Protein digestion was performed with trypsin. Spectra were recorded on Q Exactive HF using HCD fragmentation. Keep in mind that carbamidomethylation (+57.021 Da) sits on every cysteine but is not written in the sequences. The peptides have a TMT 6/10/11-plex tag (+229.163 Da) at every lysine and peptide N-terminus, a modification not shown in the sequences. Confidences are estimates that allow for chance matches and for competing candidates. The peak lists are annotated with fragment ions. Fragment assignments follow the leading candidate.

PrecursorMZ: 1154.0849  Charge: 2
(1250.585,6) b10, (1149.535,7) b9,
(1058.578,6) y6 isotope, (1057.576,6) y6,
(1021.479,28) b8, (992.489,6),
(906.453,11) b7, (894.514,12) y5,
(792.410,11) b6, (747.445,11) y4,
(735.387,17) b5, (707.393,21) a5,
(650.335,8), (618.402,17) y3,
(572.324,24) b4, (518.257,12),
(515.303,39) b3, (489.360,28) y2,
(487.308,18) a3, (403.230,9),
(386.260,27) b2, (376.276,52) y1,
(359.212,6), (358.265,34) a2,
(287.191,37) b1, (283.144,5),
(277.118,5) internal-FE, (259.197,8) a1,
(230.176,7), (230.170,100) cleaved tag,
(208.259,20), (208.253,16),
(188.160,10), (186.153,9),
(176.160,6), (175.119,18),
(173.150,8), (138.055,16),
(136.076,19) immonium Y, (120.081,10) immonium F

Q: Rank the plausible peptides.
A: GVEGYGNDQTYFEEIK (prob. 99%)

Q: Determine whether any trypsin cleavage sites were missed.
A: Missed cleavages: none.

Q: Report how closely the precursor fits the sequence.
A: The theoretical m/z is 1154.0809, which gives an error of +3.5 ppm.